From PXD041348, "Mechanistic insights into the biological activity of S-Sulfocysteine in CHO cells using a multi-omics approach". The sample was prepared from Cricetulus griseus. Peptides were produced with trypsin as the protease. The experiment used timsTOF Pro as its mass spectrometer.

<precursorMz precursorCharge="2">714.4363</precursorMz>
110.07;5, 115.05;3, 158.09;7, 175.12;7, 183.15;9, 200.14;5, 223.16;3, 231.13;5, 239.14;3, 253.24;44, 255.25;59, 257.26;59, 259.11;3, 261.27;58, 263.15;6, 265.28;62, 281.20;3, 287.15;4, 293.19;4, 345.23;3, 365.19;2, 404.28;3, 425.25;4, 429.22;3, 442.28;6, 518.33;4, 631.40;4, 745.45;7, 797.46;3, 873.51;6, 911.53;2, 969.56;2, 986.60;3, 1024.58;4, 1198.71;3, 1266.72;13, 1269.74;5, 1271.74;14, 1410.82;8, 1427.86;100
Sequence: [+304.2071]-VNLNQIPLGR [0.90]
Modified residues: a TMTpro tag on the N-terminus | Formula: C57[13C]7H111N17[15N]2O17 | Calculated mass: 1426.8581 Da | Precursor mass error: -0.0 ppm | Matched intensity: 12% | Bond coverage: 8 of 9 | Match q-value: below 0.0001 | Neutral mass: 1426.858 Da | Stretches of unproven order: L8-G9
Peak assignments:
158.09: y1-NH3
175.12: y1
345.23: y3
404.28: b1
425.25: y4-NH3
442.28: y4
518.33: b2
631.40: b3
745.45: b4
797.46: y7
873.51: b5
969.56: b6-NH3
986.60: b6
1024.58: y9